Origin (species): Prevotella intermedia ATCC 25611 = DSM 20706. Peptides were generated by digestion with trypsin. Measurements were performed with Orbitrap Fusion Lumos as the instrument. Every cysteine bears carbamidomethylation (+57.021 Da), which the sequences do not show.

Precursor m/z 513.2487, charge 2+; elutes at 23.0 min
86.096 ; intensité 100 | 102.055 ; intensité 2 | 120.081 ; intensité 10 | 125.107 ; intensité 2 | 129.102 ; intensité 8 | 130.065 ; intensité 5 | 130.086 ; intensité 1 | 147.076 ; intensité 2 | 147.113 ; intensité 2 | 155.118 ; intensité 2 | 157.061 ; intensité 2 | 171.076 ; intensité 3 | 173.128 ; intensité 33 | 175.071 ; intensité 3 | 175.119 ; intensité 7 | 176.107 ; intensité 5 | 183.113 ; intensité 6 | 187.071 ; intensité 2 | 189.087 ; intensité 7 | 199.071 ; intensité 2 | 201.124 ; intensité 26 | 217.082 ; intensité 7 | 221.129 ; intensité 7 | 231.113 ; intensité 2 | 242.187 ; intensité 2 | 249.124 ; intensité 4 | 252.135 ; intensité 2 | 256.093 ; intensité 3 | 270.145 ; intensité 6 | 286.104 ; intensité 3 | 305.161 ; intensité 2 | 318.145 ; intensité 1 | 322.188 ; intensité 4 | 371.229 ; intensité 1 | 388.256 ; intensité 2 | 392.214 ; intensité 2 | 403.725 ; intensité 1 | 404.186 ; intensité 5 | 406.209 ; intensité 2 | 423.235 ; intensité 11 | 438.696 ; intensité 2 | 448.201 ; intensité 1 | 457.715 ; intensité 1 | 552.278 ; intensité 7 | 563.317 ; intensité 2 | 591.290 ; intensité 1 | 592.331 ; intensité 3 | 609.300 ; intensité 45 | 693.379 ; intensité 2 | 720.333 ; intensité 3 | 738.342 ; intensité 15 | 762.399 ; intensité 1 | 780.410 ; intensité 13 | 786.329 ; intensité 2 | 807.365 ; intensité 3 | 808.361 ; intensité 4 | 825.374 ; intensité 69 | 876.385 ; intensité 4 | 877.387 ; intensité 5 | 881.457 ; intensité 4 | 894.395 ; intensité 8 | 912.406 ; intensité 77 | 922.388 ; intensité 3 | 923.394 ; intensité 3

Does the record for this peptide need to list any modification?
The answer is no.

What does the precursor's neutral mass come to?
M = (m/z − 1.00728) × 2 = 1024.483 Da.

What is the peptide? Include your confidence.
ISSEGETFR
P(correct): 0.99

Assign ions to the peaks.
L/I immonium 86.096
y8 912.406
y7 825.374
y5 609.300
a2 173.128
b2 201.124
y6 738.342
y3 423.235
F immonium 120.081
y8-H2O 894.395
internal TF-CO 221.129
y1 175.119
internal SE-CO 189.087
internal SE 217.082
y4 552.278
b3-H2O 270.145
b2-H2O 183.113
y7-H2O²⁺ 404.186
internal TF 249.124
y2 322.188
internal SS 175.071
y6-H2O 720.333
y7-H2O 807.365
y2-NH3 305.161
internal SS-CO 147.076
internal SE-H2O 199.071
E immonium 102.055
y3-NH3 406.209
internal SS-H2O 157.061
internal TF-H2O 231.113
internal EG 187.071
y5-H2O 591.290

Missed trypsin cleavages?
No missed cleavages.

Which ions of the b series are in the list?
b2.

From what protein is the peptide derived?
Peptidase M15A C-terminal domain-containing protein (CLI71_05825, A0A2A6EGD6), residues 37 to 45; it is shared, with other genes numbering 11.